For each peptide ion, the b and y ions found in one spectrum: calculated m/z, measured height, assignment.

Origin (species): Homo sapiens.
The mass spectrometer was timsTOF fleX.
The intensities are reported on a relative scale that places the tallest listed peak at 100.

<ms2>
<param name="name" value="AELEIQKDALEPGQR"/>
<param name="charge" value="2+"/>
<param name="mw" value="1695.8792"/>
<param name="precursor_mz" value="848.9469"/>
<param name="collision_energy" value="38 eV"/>
<peaks>
  <peak MZ="812.451" ab="100" ann="b7"/>
  <peak MZ="699.378" ab="83" ann="y6"/>
  <peak MZ="770.416" ab="77" ann="y7"/>
  <peak MZ="1013.537" ab="75" ann="y9"/>
  <peak MZ="684.356" ab="67" ann="b6"/>
  <peak MZ="457.252" ab="58" ann="y4"/>
  <peak MZ="885.442" ab="58" ann="y8"/>
  <peak MZ="1254.680" ab="58" ann="y11"/>
  <peak MZ="443.214" ab="57" ann="b4"/>
  <peak MZ="1240.642" ab="48" ann="b11"/>
  <peak MZ="1141.596" ab="47" ann="y10"/>
  <peak MZ="556.298" ab="45" ann="b5"/>
  <peak MZ="1111.599" ab="44" ann="b10"/>
  <peak MZ="927.478" ab="30" ann="b8"/>
  <peak MZ="1383.723" ab="29" ann="y12"/>
  <peak MZ="586.294" ab="25" ann="y5"/>
</peaks>
</ms2>

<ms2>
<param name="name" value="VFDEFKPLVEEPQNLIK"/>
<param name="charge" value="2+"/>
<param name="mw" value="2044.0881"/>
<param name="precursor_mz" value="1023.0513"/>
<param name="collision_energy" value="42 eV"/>
<peaks>
  <peak MZ="841.478" ab="100" ann="y7"/>
  <peak MZ="766.377" ab="76" ann="b6"/>
  <peak MZ="638.282" ab="73" ann="b5"/>
  <peak MZ="491.214" ab="66" ann="b4"/>
  <peak MZ="1279.726" ab="63" ann="y11"/>
  <peak MZ="863.430" ab="63" ann="b7"/>
  <peak MZ="712.435" ab="54" ann="y6"/>
  <peak MZ="1075.582" ab="39" ann="b9"/>
  <peak MZ="1204.625" ab="34" ann="b10"/>
  <peak MZ="373.281" ab="32" ann="y3"/>
  <peak MZ="487.324" ab="31" ann="y4"/>
  <peak MZ="1333.667" ab="28" ann="b11"/>
  <peak MZ="362.171" ab="26" ann="b3"/>
  <peak MZ="1407.821" ab="25" ann="y12"/>
  <peak MZ="615.382" ab="24" ann="y5"/>
  <peak MZ="970.520" ab="22" ann="y8"/>
  <peak MZ="1069.589" ab="18" ann="y9"/>
  <peak MZ="976.514" ab="12" ann="b8"/>
  <peak MZ="1182.673" ab="5" ann="y10"/>
</peaks>
</ms2>

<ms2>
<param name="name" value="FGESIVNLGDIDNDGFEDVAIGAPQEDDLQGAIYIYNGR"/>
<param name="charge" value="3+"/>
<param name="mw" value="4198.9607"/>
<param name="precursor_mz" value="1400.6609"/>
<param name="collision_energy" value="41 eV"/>
<peaks>
  <peak MZ="509.247" ab="100" ann="y4"/>
  <peak MZ="785.394" ab="95" ann="y6"/>
  <peak MZ="1047.019" ab="94" ann="y19 2+"/>
  <peak MZ="860.451" ab="91" ann="b8"/>
  <peak MZ="1189.585" ab="81" ann="y22 2+"/>
  <peak MZ="1082.537" ab="76" ann="y20 2+"/>
  <peak MZ="633.324" ab="75" ann="b6"/>
  <peak MZ="961.966" ab="73" ann="y17 2+"/>
  <peak MZ="990.477" ab="71" ann="y18 2+"/>
  <peak MZ="1026.537" ab="62" ann="y9"/>
  <peak MZ="1145.584" ab="59" ann="b11"/>
  <peak MZ="926.447" ab="57" ann="y16 2+"/>
  <peak MZ="898.478" ab="48" ann="y7"/>
  <peak MZ="622.331" ab="29" ann="y5"/>
  <peak MZ="1497.733" ab="28" ann="y13"/>
  <peak MZ="1032.500" ab="23" ann="b10"/>
  <peak MZ="634.343" ab="19" ann="y11 2+"/>
  <peak MZ="1154.595" ab="10" ann="y10"/>
</peaks>
</ms2>

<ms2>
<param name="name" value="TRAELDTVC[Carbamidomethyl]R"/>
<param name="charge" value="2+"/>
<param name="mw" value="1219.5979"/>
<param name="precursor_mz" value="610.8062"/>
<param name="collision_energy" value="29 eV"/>
<peaks>
  <peak MZ="686.347" ab="100" ann="b6"/>
  <peak MZ="763.377" ab="98" ann="y6"/>
  <peak MZ="535.266" ab="85" ann="y4"/>
  <peak MZ="787.394" ab="80" ann="b7"/>
  <peak MZ="963.456" ab="57" ann="y8"/>
  <peak MZ="650.293" ab="47" ann="y5"/>
</peaks>
</ms2>

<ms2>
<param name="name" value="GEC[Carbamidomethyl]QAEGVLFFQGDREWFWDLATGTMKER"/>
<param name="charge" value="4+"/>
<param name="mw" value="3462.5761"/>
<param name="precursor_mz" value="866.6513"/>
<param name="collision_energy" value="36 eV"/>
<peaks>
  <peak MZ="820.898" ab="100" ann="y13 2+"/>
  <peak MZ="347.102" ab="86" ann="b3"/>
  <peak MZ="1121.562" ab="60" ann="y10"/>
  <peak MZ="732.262" ab="53" ann="b7"/>
  <peak MZ="411.711" ab="50" ann="y7 2+"/>
  <peak MZ="546.198" ab="50" ann="b5"/>
  <peak MZ="1113.523" ab="48" ann="y18 2+"/>
  <peak MZ="1006.535" ab="42" ann="y9"/>
  <peak MZ="475.161" ab="41" ann="b4"/>
  <peak MZ="721.366" ab="41" ann="y6"/>
  <peak MZ="503.771" ab="40" ann="y9 2+"/>
  <peak MZ="675.240" ab="39" ann="b6"/>
  <peak MZ="1049.494" ab="39" ann="y17 2+"/>
  <peak MZ="822.414" ab="38" ann="y7"/>
  <peak MZ="893.451" ab="35" ann="y8"/>
  <peak MZ="1078.978" ab="35" ann="b18 2+"/>
  <peak MZ="885.419" ab="31" ann="y14 2+"/>
  <peak MZ="1005.444" ab="31" ann="b17 2+"/>
  <peak MZ="831.330" ab="27" ann="b8"/>
  <peak MZ="944.414" ab="27" ann="b9"/>
  <peak MZ="664.345" ab="20" ann="y5"/>
</peaks>
</ms2>